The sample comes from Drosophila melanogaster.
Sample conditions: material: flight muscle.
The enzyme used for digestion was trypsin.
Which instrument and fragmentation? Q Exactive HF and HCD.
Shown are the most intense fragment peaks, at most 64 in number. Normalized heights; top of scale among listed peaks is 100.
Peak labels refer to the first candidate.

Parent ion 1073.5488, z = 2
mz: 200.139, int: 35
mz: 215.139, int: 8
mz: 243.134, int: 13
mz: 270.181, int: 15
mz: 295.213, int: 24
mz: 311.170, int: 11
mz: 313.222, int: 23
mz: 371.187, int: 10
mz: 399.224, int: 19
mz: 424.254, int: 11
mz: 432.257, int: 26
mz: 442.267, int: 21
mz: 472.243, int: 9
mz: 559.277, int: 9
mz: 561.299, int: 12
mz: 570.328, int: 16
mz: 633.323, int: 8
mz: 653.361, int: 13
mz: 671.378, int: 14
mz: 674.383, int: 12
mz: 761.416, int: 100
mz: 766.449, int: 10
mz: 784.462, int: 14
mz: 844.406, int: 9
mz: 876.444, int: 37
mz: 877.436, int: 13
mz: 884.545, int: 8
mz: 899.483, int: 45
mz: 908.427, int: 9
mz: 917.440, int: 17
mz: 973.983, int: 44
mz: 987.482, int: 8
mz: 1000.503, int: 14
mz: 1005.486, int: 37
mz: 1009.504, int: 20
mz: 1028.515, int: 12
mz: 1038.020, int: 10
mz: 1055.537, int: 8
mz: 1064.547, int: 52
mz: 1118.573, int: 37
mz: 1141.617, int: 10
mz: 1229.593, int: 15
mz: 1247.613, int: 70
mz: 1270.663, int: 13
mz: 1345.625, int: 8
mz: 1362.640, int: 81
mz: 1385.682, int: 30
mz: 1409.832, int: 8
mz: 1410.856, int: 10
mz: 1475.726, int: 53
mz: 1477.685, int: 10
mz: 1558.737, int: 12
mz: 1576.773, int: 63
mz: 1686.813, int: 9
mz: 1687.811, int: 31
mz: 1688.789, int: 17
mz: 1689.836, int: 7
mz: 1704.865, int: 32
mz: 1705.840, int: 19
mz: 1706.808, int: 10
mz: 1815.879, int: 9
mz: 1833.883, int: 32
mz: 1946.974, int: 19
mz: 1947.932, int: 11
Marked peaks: 432.257 (y3 +REK); 561.299 (y4 +E); 674.383 (y5 +L); 761.416 (y6 +S); 876.444 (y7 +D); 1005.486 (y8 +E); 1118.573 (y9 +L); 1247.613 (y10 +E); 1362.640 (y11 +D); 1475.726 (y12 +L); 1576.773 (y13 +T); 1833.883 (y15 +EQ); 917.440 (y15++); 1946.974 (y16 +L); 973.983 (y16++); 1038.020 (y17++ +K); 200.139 (b2 +AK); 313.222 (b3 +L); 442.267 (b4 +E); 570.328 (b5 +Q); 671.378 (b6 +T); 784.462 (b7 +L); 899.483 (b8 +D); 1141.617 (b10 +EL); 1270.663 (b11 +E); 1385.682 (b12 +D); 1000.503 (b17++); 987.482 (y8-H2O); 1229.593 (y10-H2O); 1345.625 (y11-NH3); 1686.813 (y14-H2O); 1687.811 (y14-NH3); 844.406 (y14-NH3++); 1815.879 (y15-H2O); 908.427 (y15-H2O++); 295.213 (b3-H2O); 424.254 (b4-H2O); 653.361 (b6-H2O); 766.449 (b7-H2O); 1064.547 (precursor-H2O++); 215.139 (int(TL)); 243.134 (int(LE)); 472.243 (int(LEQT))
Interpretation: AKLEQTLDELEDSLEREK (confident)
Chemical formula: C90H152N24O36
Calculated mass: 2145.0801 Da
Error: +1.4 ppm
Share of listed intensity explained: 81%
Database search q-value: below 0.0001
Observed mass: 2145.083 Da
Residues the ladder does not order: R16-E17